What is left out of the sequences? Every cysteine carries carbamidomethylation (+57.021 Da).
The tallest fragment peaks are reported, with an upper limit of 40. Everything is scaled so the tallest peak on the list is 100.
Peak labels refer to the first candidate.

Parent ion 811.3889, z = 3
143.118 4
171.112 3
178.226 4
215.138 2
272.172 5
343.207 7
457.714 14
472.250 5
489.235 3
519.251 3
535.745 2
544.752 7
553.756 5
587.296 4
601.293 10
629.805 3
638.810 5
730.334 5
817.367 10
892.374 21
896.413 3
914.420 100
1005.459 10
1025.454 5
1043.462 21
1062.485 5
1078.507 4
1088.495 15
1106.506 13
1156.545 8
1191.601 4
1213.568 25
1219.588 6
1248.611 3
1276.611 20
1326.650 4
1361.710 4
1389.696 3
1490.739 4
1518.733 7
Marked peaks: 272.172 = y2, 343.207 = y3, 472.250 = y4, 601.293 = y5, 730.334 = y6, 817.367 = y7, 914.420 = y8, 457.714 = y8(2+), 1043.462 = y9, 1156.545 = y10, 1213.568 = y11, 1326.650 = y12, 519.251 = b5, 892.374 = b10, 1005.459 = b11, 1106.506 = b12, 553.756 = b12(2+), 1219.588 = b13, 1276.611 = b14, 638.810 = b14(2+), 1389.696 = b15, 1518.733 = b16, 896.413 = y8-H2O, 1025.454 = y9-H2O, 1088.495 = b12-H2O, 544.752 = b12-H2O(2+), 629.805 = b14-H2O(2+), 1078.507 = a12, 1191.601 = a13, 1248.611 = a14, 1490.739 = a16, 143.118 = internal-LG-CO, 171.112 = internal-LG, 215.138 = internal-LT
Rank 1: SSSTRSGGGDLTLGLEPSEEEAPR, probability 99%
Modifications: none
Formula: C98H162N30O42
Theoretical neutral mass: 2431.1463 Da
Precursor error: -0.6 ppm
Intensity explained: 94%
Cleavages seen: 14 of 23
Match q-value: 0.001
From protein: Receptor tyrosine-protein kinase erbB-2 (ERBB2, P04626)
Protein positions: 1049-1072
Taxon: Homo sapiens
Neutral mass: 2431.145 Da
Order taken from the database: S1-R5, S6-D10, P23-R24

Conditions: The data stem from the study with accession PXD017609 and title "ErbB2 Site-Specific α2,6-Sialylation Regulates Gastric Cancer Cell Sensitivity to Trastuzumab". This sample is of Homo sapiens origin. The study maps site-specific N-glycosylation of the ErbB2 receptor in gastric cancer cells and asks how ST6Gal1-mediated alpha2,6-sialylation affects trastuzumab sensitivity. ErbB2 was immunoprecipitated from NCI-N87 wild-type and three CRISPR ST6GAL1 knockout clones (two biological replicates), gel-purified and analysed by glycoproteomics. Sample conditions: material: ErbB2 immunoprecipitate, gel band. Digested with trypsin. Fragmentation by HCD; spectra measured on Orbitrap Fusion.